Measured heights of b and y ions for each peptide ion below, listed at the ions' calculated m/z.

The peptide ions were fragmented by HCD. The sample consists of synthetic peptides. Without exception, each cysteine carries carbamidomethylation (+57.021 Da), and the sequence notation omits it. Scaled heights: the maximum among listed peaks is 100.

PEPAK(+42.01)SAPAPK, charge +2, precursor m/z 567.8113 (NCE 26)
(227.10 26) b2; (244.17 7) y2; (406.24 1) y8^2+; (412.26 5) y4; (454.76 100) y9^2+; (483.29 2) y5; (519.28 2) y10^2+; (565.30 2) b5
(570.32 6) y6; (723.37 2) b7; (740.43 4) y7; (811.47 3) y8; (891.46 3) b9; (908.52 53) y9; (1037.56 2) y10

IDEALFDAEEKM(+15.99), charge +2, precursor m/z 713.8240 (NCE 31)
(166.05 18) y1; (229.12 82) b2; (294.15 47) y2; (358.16 49) b3; (423.19 27) y3; (429.20 90) b4; (542.28 16) b5; (552.23 16) y4
(623.27 34) y5; (738.30 58) y6; (885.37 100) y7; (998.45 49) y8; (1069.49 20) y9; (1198.53 12) y10; (1313.56 23) y11

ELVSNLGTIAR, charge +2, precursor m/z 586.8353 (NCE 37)
(175.12 20) y1; (243.13 41) b2; (246.16 8) y2; (359.24 6) y3; (460.29 8) y4; (517.31 61) y5; (630.39 26) y6; (744.44 26) y7
(814.43 13) b8; (831.47 100) y8; (930.54 44) y9

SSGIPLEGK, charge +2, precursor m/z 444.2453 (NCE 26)
(175.07 11) b2; (204.13 4) y2; (232.09 14) b3; (272.16 4) y5^2+; (333.18 6) y3; (345.18 6) b4; (446.26 2) y4; (543.31 100) y5
(656.40 3) y6; (713.42 24) y7; (800.45 3) y8